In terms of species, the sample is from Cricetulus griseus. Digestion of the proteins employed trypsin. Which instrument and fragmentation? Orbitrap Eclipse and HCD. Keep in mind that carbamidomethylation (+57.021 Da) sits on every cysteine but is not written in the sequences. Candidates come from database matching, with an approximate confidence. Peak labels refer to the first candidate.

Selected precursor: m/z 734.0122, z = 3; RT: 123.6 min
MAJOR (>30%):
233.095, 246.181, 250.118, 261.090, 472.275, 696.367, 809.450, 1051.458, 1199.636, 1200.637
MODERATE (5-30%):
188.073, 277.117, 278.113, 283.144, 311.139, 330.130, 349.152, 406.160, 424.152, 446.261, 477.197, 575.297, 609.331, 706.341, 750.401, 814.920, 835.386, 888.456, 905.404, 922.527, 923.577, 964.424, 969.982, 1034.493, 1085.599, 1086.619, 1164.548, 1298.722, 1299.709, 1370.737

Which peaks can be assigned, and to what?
{"y2": 246.18, "y4": 446.26, "y5": 575.30, "y6": 706.34, "y7": 835.39, "y8": 964.42, "y9": 1051.46, "y10": 1164.55, "b2": 278.11, "b3": 349.15, "y19-H2O++": 1034.49, "b2-NH3": 261.09, "b9-H2O": 905.40, "a2": 250.12, "int(EAE)": 330.13}

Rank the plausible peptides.
NYASATLSDLLSEEMEAEVK 99%
Probable second peptide in the scan: MEYFEEAVNYLLSHPEVK/3 at m/z 733.35, with b3 424.15, y4 472.28, y5 609.33, y6 696.37, y7 809.45, y9 1085.60, y10 1199.64